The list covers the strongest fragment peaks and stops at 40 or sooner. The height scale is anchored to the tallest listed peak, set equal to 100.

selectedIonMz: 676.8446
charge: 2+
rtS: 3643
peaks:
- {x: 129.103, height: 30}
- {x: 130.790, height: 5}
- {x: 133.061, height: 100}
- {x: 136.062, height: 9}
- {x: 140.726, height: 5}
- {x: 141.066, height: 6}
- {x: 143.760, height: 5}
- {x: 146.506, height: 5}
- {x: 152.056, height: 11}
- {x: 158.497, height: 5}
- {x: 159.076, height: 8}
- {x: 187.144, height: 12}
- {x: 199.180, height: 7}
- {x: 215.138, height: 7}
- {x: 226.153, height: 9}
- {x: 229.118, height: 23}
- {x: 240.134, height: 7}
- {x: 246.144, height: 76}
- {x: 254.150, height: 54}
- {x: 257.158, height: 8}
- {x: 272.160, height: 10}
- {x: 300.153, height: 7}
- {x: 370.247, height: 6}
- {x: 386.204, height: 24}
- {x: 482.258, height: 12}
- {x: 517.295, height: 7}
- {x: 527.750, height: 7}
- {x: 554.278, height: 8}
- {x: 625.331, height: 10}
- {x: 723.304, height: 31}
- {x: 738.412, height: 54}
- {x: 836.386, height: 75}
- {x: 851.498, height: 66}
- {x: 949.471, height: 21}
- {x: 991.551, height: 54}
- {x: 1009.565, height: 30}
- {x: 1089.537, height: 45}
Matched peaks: 133.061 is y(1) +N | 246.144 is y(2) +L | 517.295 is y(5) +IGT | 257.158 is b(2) +KQ | 723.304 is b(6) | 836.386 is b(7) +L | 949.471 is b(8) +I | 554.278 is b(10)^2 +GT | 229.118 is y(2)-NH3 | 386.204 is y(4)-H2O | 240.134 is b(2)-NH3 | 625.331 is b(6)-H3PO4 | 738.412 is b(7)-H3PO4 | 851.498 is b(8)-H3PO4 | 1009.565 is b(10)-H3PO4 | 1089.537 is b(10)-H2O | 141.066 is internal GT-H2O | 159.076 is internal GT | 187.144 is internal TL-CO | 215.138 is internal TL | 254.150 is internal IGT-H2O | 272.160 is internal IGT | 300.153 is internal LGE
Suggested sequence: KQS(ph)LGELIGTLN [99%]
Chemical formula: C55H98N15O22P | Error: -0.1 ppm | Explained intensity: 80% | Bonds covered: 6 of 11 | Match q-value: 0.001 | Protein match: Triosephosphate isomerase (TPI1, P60174) | Protein positions: 19-30 | Specificity: one end was not made by the enzyme

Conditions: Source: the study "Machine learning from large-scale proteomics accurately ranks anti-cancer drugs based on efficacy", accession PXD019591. The biological material was derived from Homo sapiens. The protease used was trypsin. The instrument used was Q Exactive Plus.